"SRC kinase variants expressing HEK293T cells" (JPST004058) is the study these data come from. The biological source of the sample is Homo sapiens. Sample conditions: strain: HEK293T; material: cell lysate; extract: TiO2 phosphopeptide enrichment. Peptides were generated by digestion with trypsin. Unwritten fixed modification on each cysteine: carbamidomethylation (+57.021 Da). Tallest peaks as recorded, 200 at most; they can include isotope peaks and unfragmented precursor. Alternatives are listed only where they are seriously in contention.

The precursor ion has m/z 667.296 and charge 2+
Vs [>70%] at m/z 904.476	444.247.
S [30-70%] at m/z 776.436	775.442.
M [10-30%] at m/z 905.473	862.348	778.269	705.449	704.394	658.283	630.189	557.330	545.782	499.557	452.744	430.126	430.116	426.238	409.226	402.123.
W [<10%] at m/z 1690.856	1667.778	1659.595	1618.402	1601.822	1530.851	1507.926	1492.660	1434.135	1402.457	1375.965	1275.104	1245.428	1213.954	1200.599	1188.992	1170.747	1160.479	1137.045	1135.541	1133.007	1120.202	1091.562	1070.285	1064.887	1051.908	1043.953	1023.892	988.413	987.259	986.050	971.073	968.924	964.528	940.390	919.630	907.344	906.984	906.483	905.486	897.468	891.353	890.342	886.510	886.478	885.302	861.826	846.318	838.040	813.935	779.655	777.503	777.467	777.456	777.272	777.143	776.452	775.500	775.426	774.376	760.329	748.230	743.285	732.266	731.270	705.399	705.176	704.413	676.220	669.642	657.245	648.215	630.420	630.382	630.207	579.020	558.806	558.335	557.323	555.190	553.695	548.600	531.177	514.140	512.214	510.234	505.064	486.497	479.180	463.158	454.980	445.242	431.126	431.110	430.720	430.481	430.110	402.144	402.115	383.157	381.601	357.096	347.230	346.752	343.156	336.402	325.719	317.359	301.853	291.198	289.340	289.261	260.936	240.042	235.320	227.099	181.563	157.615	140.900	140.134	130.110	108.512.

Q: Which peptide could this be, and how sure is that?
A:
1) Y[Phospho]WEAFLPEAK [high]

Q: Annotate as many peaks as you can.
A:
402.123: a2
426.238: y4-18
430.116: b2
444.247: y4
452.744: y8^2
545.782: y9^2
557.330: y5
558.335: y5 isotope
630.189: b4
658.283: precursor-18^2
704.394: y6
705.399: y6 isotope
775.442: y7
776.452: y7 isotope
777.272: b5
777.456: y7 2nd isotope
862.348: a6
886.478: y8-18
890.342: b6
891.353: b6 isotope
904.476: y8
905.473: y8 isotope
905.486: y8 isotope
906.483: y8 2nd isotope

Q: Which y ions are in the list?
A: y4, y5, y6, y7, y8 and y9.